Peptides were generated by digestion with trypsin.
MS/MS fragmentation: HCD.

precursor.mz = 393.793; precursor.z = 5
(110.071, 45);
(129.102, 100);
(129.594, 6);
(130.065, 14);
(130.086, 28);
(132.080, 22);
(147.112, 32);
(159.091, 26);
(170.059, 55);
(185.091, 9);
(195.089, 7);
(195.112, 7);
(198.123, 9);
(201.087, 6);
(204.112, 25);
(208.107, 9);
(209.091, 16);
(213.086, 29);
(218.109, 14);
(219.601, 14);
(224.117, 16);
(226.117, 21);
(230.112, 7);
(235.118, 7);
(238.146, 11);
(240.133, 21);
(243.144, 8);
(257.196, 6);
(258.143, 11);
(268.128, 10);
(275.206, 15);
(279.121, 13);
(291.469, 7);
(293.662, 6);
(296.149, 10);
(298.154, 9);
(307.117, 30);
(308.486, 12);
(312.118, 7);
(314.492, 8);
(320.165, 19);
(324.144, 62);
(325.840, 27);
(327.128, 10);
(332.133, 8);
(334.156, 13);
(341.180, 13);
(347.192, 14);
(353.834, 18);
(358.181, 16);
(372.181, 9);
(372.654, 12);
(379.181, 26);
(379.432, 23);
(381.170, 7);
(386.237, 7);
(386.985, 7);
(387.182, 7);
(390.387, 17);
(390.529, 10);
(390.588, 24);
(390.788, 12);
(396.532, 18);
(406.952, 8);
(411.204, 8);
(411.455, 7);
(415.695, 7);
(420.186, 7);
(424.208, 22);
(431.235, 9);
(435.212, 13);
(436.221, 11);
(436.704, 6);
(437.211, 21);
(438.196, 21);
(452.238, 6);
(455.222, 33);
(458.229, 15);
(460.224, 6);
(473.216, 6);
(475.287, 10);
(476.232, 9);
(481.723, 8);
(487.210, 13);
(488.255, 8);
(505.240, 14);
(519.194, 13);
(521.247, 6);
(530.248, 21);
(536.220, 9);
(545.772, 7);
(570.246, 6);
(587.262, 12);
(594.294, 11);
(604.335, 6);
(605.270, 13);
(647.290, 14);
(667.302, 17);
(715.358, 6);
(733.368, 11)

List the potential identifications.
WHPDKNPDNKEEAEKK
Estimated probability: 99%
Runners-up: nothing close

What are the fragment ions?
{"immonium H": 110.071, "y1-H2O": 129.102, "y2-NH3++": 129.594, "y1-NH3": 130.086, "y1": 147.112, "immonium W": 159.091, "y4++": 238.146, "y2-H2O": 257.196, "y2": 275.206, "y5-H2O++": 293.662, "a2": 296.149, "b2": 324.144, "y8+++": 325.840, "int NPD": 327.128, "int PDK": 341.180, "y6-H2O++": 358.181, "b6-NH3++": 381.170, "y3-H2O": 386.237, "int KEE": 387.182, "precursor-NH3^5": 390.387, "precursor-NH3^5 13C": 390.588, "precursor-NH3^5 13C2": 390.788, "y10+++": 396.532, "y7++": 431.235, "int PDKN": 455.222, "y4": 475.287, "b8-NH3++": 487.210, "y8++": 488.255, "b4": 536.220, "y9++": 545.772, "y10++": 594.294, "b5-NH3": 647.290, "int PDKNPD": 667.302, "y12++": 715.358, "y6": 733.368}

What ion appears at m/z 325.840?
The ion observed at m/z 325.840 is y8+++. It represents the last 8 residues (NKEEAEKK), charge 3+.

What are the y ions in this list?
y1, y2, y4, y6, y7, y8, y9, y10 and y12.

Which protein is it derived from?
DnaJ homolog subfamily B member 8 (DNAJB8, Q8NHS0), residues 30 to 45.